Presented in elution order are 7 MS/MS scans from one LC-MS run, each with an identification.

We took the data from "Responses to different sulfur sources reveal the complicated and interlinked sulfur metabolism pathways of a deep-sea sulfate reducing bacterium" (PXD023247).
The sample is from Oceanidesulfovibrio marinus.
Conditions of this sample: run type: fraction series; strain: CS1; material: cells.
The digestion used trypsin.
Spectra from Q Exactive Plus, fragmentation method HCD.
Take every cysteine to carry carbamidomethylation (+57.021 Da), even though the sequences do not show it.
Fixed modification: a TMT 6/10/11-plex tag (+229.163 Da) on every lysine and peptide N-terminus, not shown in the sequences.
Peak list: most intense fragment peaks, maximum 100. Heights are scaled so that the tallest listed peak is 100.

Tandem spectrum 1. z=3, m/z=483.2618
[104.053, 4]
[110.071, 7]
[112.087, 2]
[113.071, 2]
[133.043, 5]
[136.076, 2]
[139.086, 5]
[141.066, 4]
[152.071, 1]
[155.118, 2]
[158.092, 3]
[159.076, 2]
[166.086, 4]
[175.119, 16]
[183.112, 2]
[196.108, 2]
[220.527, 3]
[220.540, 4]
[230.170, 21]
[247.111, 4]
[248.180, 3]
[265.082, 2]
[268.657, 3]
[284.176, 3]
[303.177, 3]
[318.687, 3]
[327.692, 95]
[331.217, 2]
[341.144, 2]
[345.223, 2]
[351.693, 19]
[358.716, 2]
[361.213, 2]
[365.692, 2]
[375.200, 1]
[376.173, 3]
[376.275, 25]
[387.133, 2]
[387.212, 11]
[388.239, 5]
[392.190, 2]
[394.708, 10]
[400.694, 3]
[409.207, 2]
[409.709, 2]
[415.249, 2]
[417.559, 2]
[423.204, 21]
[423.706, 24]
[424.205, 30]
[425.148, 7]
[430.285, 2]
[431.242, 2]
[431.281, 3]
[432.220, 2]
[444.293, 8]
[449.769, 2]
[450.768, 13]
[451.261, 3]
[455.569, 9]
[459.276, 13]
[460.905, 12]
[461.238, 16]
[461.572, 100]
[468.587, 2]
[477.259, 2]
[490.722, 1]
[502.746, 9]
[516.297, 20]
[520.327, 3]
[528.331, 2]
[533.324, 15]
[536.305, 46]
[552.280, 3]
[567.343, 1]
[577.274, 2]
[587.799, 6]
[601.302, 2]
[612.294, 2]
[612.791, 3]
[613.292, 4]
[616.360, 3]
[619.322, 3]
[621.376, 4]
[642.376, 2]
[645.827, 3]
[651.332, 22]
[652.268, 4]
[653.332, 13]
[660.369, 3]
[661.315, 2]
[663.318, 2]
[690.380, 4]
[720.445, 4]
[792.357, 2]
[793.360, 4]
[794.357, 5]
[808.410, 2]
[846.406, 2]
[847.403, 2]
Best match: TGREDTDVAVR, very likely
Precursor error: +0.4 ppm
Explained intensity: 12%
Order not shown by the fragments: R3-D5, T6-D7
Fragment matches: Imm-R-NH3 at 112.09 | y1-NH3 at 158.09 | y1 at 175.12 | intact tag at 230.17 | b1 at 331.22 | y3 at 345.22 | b2 at 388.24 | b5 2+ at 394.71 | y4 at 444.29 | parent-H2O 3+ at 477.26 | b7 2+ at 502.75 | b8 2+ at 552.28 | b9 2+ at 587.80 | y6 at 660.37

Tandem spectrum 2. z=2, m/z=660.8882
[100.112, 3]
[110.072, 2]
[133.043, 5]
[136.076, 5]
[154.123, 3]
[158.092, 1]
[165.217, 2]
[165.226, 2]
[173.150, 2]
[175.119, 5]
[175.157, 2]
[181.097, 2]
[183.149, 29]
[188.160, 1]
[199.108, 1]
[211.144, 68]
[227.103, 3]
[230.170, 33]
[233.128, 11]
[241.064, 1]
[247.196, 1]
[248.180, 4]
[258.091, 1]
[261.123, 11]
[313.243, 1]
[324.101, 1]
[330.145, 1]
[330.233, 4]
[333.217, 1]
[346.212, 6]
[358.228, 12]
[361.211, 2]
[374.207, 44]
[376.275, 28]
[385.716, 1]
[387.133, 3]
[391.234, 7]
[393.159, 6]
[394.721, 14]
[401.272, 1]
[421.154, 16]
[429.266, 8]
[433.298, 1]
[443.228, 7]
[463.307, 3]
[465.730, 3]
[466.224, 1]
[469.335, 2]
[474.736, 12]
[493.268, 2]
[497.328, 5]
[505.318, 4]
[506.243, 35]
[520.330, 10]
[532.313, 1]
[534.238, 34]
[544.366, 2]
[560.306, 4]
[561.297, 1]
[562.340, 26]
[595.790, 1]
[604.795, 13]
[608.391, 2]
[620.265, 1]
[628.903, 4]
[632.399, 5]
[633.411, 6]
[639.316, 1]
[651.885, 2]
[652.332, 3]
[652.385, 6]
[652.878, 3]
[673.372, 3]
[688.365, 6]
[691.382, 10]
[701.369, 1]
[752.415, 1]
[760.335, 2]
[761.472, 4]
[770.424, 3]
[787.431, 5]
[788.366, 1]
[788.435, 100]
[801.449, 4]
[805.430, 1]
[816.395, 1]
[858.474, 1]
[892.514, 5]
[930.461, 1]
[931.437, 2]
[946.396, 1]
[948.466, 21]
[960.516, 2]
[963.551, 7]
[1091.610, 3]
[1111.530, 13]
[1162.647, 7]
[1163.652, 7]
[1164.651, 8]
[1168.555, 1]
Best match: QAMQLGSK, very likely
Precursor error: -1.4 ppm
Explained intensity: 18%
Order not shown by the fragments: none
Fragment matches: intact tag at 230.17 | a1 at 330.23 | b1 at 358.23 | y1 at 376.28 | a2 at 401.27 | b2 at 429.27 | y2 at 463.31 | y3 at 520.33 | a3 at 532.31 | b3 at 560.31 | y4 at 633.41 | parent-H2O 2+ at 651.89 | b4 at 688.37 | y5 at 761.47 | b5 at 801.45 | b6 at 858.47 | y6 at 892.51 | y7 at 963.55

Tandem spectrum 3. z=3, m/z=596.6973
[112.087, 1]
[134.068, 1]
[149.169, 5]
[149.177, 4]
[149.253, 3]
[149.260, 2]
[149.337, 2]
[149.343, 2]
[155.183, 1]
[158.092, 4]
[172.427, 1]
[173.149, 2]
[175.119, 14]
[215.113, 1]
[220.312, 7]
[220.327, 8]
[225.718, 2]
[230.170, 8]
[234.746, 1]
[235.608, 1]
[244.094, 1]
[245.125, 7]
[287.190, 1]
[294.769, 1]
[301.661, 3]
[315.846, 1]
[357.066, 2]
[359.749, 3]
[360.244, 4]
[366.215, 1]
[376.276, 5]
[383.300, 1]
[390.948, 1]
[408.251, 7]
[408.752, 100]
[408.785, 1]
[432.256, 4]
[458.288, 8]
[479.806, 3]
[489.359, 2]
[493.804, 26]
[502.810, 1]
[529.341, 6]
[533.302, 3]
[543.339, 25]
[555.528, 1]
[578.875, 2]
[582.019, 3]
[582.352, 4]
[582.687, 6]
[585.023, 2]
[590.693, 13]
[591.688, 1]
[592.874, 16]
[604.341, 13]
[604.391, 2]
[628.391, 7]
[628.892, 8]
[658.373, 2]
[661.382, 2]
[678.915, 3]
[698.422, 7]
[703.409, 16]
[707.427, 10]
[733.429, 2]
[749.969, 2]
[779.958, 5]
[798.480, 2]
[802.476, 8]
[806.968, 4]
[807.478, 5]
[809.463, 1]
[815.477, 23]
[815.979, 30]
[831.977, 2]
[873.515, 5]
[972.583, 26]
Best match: GKGDVAVVATGISR, near certain
Precursor error: +1.7 ppm
Explained intensity: 65%
Order not shown by the fragments: K2-D4, I12-S13
Fragment matches: Imm-R-NH3 at 112.09 | y1-NH3 at 158.09 | y1 at 175.12 | intact tag at 230.17 | y2-NH3 at 245.13 | b1 at 287.19 | b4 2+ at 408.75 | y4 at 432.26 | b5 2+ at 458.29 | b6 2+ at 493.80 | y5 at 533.30 | b7 2+ at 543.34 | parent-H2O 3+ at 590.69 | b8 2+ at 592.87 | y6 at 604.34 | b9 2+ at 628.39 | b9 2+ 13C at 628.89 | b10 2+ at 678.92 | b11-H2O 2+ at 698.42 | y7 at 703.41 | b11 2+ at 707.43 | b4-H2O at 798.48 | y8 at 802.48 | b13 2+ at 807.48 | y9 at 873.52 | y10 at 972.58

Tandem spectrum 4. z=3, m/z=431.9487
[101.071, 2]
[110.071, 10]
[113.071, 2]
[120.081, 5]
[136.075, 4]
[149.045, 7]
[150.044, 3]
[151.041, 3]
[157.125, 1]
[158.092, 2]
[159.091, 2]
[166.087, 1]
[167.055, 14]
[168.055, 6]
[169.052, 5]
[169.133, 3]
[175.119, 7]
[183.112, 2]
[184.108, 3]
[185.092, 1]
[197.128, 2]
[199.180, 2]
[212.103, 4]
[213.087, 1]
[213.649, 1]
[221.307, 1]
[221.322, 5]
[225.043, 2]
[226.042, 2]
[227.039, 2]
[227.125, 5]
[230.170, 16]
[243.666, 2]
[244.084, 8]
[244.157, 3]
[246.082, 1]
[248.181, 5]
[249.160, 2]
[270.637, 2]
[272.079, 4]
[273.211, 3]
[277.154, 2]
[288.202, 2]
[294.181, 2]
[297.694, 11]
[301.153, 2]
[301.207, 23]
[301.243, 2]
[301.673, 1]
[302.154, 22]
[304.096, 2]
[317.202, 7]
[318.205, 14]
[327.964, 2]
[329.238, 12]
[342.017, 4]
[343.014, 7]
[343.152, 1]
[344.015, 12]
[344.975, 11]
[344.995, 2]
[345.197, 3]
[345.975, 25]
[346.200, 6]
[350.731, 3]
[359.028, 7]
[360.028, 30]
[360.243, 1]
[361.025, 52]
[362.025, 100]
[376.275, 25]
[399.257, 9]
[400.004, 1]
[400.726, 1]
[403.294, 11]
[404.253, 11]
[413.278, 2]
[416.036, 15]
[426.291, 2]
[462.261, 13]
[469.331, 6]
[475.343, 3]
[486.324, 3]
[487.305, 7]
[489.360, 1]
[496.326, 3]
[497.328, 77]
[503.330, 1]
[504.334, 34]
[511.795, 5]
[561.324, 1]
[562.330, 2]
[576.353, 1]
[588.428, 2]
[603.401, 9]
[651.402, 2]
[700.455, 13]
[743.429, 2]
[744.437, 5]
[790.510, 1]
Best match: VPAPPVQK, near certain
Precursor error: +1.6 ppm
Explained intensity: 28%
Order not shown by the fragments: none
Fragment matches: Imm-Q at 101.07 | intact tag at 230.17 | y2-NH3 2+ at 244.16 | internal PPV at 294.18 | a1 at 301.24 | b1 at 329.24 | y4 2+ at 350.73 | y1 at 376.28 | y5 2+ at 399.26 | b2 at 426.29 | a3 at 469.33 | y2-H2O at 486.32 | y2-NH3 at 487.31 | b3 at 497.33 | y2 at 504.33 | y3 at 603.40 | y4 at 700.46

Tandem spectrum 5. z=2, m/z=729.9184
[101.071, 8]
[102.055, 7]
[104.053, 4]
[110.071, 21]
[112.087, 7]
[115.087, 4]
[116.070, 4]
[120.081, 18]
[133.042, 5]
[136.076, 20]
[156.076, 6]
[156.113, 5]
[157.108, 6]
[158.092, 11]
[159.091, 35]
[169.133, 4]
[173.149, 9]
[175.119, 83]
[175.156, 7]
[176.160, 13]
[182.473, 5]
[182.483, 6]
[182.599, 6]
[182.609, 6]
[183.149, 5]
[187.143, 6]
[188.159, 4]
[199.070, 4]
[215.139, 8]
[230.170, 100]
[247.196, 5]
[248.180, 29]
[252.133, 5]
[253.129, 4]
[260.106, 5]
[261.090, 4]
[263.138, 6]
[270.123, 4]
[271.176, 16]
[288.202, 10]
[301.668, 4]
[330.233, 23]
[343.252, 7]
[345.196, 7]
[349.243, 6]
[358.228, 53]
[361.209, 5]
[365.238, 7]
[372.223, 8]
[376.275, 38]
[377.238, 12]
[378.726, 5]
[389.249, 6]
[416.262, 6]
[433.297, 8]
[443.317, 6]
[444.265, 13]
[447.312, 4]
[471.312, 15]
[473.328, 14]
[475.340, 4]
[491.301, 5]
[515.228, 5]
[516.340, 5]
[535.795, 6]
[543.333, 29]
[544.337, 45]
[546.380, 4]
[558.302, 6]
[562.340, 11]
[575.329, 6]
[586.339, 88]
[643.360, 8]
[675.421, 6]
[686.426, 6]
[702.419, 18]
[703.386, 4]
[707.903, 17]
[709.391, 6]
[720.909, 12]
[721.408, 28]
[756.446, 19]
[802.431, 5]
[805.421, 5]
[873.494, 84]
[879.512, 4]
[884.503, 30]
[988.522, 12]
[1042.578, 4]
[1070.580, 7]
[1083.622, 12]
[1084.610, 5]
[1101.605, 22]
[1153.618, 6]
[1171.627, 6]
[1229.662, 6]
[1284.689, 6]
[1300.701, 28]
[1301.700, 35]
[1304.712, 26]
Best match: QLDGLQWTLR, near certain
Precursor error: +2.0 ppm
Explained intensity: 53%
Order not shown by the fragments: none
Fragment matches: Imm-Q at 101.07 | Imm-R-NH3 at 112.09 | y1-H2O at 157.11 | y1-NH3 at 158.09 | Imm-W at 159.09 | y1 at 175.12 | internal TL-CO at 187.14 | internal TL at 215.14 | intact tag at 230.17 | y2-NH3 at 271.18 | y2 at 288.20 | a1 at 330.23 | b1 at 358.23 | y3-NH3 at 372.22 | y3 at 389.25 | a2 at 443.32 | b2 at 471.31 | y4-NH3 at 558.30 | y4 at 575.33 | b3 at 586.34 | b4 at 643.36 | y5 at 703.39 | parent-H2O 2+ at 720.91 | parent-NH3 2+ at 721.41 | b5 at 756.45 | y7 at 873.49 | b6 at 884.50 | y8 at 988.52 | b7 at 1070.58 | y9 at 1101.61 | b8-H2O at 1153.62 | b8 at 1171.63

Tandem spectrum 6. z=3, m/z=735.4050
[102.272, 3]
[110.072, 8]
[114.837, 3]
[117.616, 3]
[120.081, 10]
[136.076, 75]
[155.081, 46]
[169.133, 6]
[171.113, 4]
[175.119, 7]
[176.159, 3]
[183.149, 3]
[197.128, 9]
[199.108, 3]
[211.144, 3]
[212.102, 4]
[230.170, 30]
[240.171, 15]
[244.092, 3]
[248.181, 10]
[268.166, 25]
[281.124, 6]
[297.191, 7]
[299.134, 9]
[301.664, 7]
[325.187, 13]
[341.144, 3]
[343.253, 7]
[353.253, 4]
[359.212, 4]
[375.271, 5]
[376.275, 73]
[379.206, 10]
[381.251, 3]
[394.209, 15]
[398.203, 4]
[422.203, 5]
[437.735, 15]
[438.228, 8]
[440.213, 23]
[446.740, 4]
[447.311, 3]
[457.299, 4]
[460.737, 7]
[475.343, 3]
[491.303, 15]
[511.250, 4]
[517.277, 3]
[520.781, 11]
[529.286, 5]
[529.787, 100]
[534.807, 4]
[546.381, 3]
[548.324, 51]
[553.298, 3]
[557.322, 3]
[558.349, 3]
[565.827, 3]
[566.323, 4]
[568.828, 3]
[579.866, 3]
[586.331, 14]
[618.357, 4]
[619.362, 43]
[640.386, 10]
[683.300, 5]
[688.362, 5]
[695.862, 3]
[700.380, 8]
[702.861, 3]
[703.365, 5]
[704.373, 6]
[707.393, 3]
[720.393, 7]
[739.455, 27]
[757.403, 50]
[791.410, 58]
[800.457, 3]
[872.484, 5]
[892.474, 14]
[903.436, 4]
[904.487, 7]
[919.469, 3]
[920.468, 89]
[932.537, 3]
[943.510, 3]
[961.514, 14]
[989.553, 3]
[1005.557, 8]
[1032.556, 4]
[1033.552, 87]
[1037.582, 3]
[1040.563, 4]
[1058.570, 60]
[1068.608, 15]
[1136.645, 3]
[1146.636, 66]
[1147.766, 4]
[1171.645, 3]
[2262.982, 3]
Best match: LNENGYILPGLGDAGDK, near certain
Precursor error: +1.9 ppm
Explained intensity: 73%
Order not shown by the fragments: E3-N4, G12-D13
Fragment matches: Imm-Y at 136.08 | internal PG at 155.08 | internal GL at 171.11 | internal LP-CO at 183.15 | internal LP at 211.14 | intact tag at 230.17 | internal NE at 244.09 | internal LPG at 268.17 | internal PGLG at 325.19 | b1 at 343.25 | y1 at 376.28 | internal ILPG at 381.25 | internal PGLGD at 440.21 | b2 at 457.30 | y2 at 491.30 | internal PGLGDA at 511.25 | y9-H2O 2+ at 520.78 | y9 2+ at 529.79 | y3 at 548.32 | a3 at 558.35 | y4 at 619.36 | b4 at 700.38 | b5 at 757.40 | y6 at 791.41 | a6 at 892.47 | b6-NH3 at 903.44 | y7 at 904.49 | b6 at 920.47 | y8-H2O at 943.51 | y8 at 961.51 | a7 at 1005.56 | b7 at 1033.55 | y9-H2O at 1040.56 | y9 at 1058.57 | b8 at 1146.64 | y10 at 1171.65

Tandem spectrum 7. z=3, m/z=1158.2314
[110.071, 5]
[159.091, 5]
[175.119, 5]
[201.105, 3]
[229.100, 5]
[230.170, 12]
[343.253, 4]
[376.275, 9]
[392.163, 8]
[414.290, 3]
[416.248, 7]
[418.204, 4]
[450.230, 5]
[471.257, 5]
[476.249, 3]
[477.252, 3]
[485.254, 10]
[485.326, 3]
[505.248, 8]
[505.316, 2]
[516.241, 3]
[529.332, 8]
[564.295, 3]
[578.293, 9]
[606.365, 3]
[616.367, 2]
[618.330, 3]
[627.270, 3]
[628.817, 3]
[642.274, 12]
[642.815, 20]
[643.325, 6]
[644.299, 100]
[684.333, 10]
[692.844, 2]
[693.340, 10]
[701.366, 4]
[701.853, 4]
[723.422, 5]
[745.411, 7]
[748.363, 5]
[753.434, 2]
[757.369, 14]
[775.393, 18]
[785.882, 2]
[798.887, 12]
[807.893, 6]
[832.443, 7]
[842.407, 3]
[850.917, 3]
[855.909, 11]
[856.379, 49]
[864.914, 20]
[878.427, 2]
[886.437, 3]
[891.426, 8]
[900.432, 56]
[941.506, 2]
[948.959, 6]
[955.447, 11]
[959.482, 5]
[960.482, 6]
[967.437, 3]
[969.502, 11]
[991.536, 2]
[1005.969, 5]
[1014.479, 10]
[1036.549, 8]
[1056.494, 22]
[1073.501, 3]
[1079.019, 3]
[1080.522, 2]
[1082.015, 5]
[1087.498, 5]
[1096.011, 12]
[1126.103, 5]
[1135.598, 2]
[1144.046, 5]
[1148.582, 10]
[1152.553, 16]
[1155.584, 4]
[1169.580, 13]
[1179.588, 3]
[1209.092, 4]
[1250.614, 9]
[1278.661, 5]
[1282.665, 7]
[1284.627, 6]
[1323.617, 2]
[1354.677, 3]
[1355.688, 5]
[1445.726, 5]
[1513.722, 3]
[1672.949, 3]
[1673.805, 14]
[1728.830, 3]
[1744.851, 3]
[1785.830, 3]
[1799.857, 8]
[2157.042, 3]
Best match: LAAMESHWETQTNAPMYLITVPDPENER, near certain
Precursor error: +2.4 ppm
Explained intensity: 75%
Order not shown by the fragments: P22-D23, P24-E25, N26-E27
Fragment matches: Imm-H at 110.07 | Imm-W at 159.09 | y1 at 175.12 | internal PM-CO at 201.11 | internal PM at 229.10 | intact tag at 230.17 | b1 at 343.25 | internal PMY at 392.16 | b2 at 414.29 | y3 at 418.20 | b7-H2O 2+ at 476.25 | b7 2+ at 485.25 | b3 at 485.33 | internal PMYL at 505.25 | b8 2+ at 578.29 | b4 at 616.37 | internal PMYLI at 618.33 | y5-NH3 at 627.27 | b9 2+ at 642.82 | y5 at 644.30 | b10-H2O 2+ at 684.33 | b10 2+ at 693.34 | b5 at 745.41 | b11-H2O 2+ at 748.36 | b11 2+ at 757.37 | b12-H2O 2+ at 798.89 | b12 2+ at 807.89 | b6 at 832.44 | b13-H2O 2+ at 855.91 | y7 at 856.38 | b13 2+ at 864.91 | b14-H2O 2+ at 891.43 | b14 2+ at 900.43 | a7 at 941.51 | b15 2+ at 948.96 | y8 at 955.45 | b7 at 969.50 | b16-NH3 2+ at 1005.97 | b16 2+ at 1014.48 | y9 at 1056.49 | b17-NH3 2+ at 1087.50 | b17 2+ at 1096.01 | b18-NH3 2+ at 1144.05 | b18 2+ at 1152.55 | b8 at 1155.58 | y10 at 1169.58 | b19 2+ at 1209.09 | b20-H2O 2+ at 1250.61 | y11 at 1282.67 | b9 at 1284.63 | y12 at 1445.73 | b11 at 1513.72 | y14 at 1673.81 | b13 at 1728.83 | y15 at 1744.85 | b14 at 1799.86